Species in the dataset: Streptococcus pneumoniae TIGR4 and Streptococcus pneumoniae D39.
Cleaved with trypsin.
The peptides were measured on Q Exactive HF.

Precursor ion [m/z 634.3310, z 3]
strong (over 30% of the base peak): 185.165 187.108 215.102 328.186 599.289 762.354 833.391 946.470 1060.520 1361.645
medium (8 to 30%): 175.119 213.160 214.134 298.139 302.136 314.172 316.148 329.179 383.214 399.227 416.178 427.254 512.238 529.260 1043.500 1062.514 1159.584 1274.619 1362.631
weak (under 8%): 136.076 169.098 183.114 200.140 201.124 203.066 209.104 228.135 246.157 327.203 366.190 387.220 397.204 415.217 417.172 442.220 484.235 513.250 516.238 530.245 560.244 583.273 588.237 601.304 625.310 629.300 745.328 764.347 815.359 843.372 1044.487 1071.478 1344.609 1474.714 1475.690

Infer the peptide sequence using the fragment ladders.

Precursor m/z 634.3310, charge 3+, neutral mass 1899.971 Da.

y ladder as read from the C-terminus, with water plus a proton (19.018) as the base:
y1 175.119: +156.101 = R
y2 246.157: +71.038 = A
y3 383.214: +137.057 = H
y5 599.289: +216.075 = a gap that could be D + T, or E + S
y6 762.354: +163.065 = Y
y7 833.391: +71.037 = A
y8 946.470: +113.079 = L/I
y9 1060.520: +114.050 = N
y10 1159.584: +99.064 = V
y11 1274.619: +115.035 = D
y12 1361.645: +87.026 = S
y13 1474.714: +113.069 = L/I
Delta mass, final y ion to intact peptide (MH+): 426.26 = a gap of unknown composition

The b series goes from the N-terminus, and its starting value is a proton (1.007):
b2 213.160: +212.153 = a gap that could be L/I + V
b3 328.186: +115.026 = D
b4 427.254: +99.068 = V

These singly charged ions give only part of the sequence: [gap 212.153]DVLSDVNLAY[gap 216.075]HAR. I and L are not distinguished.

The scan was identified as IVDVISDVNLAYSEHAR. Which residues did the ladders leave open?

212.153: IV, 212.152 by calculation
216.075: SE, 216.075 by calculation
Whole peptide: calculated 1899.969 Da, measured 1899.971.

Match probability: 99%
Matched peaks:
  833.391 y7+
  185.165 a2+
  762.354 y6+
  328.186 b3+
  1060.520 y9+
  187.108 int(VD-CO)
  215.102 int(VD)
  1361.645 y12+
  599.289 y5+
  946.470 y8+
  213.160 b2+
  383.214 y3+
  1159.584 y10+
  316.148 int(ISD)
  175.119 y1+
  1274.619 y11+
  298.139 int(ISD-H2O)
  314.172 int(VDV)
  1043.500 y9-NH3+
  427.254 b4+
  302.136 int(SDV)
  416.178 int(SDVN)
  228.135 int(NL)
  246.157 y2+
  366.190 y3-NH3+
  201.124 int(IS)
  200.140 int(NL-CO)
  1344.609 y12-NH3+
  629.300 y11-NH3++
  203.066 int(SD)
  415.217 int(DVIS)
  1474.714 y13+
  136.076 immonium Y
  745.328 y6-NH3+
  183.114 int(IS-H2O)
  209.104 int(HA)
  327.203 int(VNL)